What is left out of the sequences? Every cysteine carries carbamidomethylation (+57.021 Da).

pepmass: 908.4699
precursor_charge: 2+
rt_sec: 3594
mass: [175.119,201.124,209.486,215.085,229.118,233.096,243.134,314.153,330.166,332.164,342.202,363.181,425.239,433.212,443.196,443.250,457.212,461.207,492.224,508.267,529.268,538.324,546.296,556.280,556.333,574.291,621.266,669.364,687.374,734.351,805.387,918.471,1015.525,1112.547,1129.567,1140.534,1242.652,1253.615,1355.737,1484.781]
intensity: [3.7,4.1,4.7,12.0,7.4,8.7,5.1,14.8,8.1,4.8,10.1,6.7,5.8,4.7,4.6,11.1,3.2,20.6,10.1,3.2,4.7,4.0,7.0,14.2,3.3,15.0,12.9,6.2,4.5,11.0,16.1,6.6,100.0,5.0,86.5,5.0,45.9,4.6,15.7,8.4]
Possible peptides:
1. MTVELINPIAIEQ[Deamidated]GMR: 0.99
PTMs: deamidation on Q13 | Elemental formula: C78H134N20O25S2 | Monoisotopic mass: 1814.9270 Da | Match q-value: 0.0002 | Observed mass: 1814.925 Da
Explained peaks: 175.119 [y1], 201.124 [int TV], 215.085 [b2-H2O], 229.118 [int VE], 233.096 [b2], 243.134 [int EL], 314.153 [b3-H2O], 330.166 [int TVE], 332.164 [b3], 342.202 [int VEL], 363.181 [y3], 433.212 [a4], 443.196 [b4-H2O], 443.250 [int TVEL], 461.207 [b4], 492.224 [y4], 508.267 [y9++], 546.296 [a5], 556.280 [b5-H2O], 574.291 [b5], 621.266 [y5], 669.364 [b6-H2O], 687.374 [b6], 734.351 [y6], 805.387 [y7], 918.471 [y8], 1015.525 [y9], 1112.547 [y10-NH3], 1129.567 [y10], 1242.652 [y11], 1355.737 [y12], 1484.781 [y13]

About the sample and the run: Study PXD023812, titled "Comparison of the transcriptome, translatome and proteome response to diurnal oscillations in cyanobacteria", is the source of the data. Organism of origin: Synechocystis sp. PCC 6803 substr. GT-I. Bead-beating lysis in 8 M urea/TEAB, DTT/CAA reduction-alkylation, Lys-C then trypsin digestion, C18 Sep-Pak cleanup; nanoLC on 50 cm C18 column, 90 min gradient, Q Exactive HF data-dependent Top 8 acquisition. Enzyme: trypsin. Instrument and fragmentation method: Q Exactive HF, HCD.